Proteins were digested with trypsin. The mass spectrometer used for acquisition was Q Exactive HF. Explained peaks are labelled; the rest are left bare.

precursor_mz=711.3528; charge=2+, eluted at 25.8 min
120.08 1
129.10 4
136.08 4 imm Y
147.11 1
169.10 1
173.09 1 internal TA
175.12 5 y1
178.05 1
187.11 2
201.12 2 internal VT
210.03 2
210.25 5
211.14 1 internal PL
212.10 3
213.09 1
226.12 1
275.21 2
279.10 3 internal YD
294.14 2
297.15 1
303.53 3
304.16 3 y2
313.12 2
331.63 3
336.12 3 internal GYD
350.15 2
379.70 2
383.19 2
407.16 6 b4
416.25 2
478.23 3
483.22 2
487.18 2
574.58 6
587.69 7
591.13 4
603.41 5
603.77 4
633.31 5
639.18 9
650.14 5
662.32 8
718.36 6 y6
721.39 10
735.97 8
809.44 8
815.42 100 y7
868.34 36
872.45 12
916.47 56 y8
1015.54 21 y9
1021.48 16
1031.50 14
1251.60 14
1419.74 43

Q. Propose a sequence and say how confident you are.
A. AGYDVTPLTAEER [0.90]

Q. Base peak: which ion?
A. Identity of m/z 815.42: y7 - the last 7 residues (PLTAEER), charge 1+.

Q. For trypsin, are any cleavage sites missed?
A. None were missed.

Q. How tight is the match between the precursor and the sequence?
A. Calculation gives m/z 711.3490, hence an error of +5.4 ppm.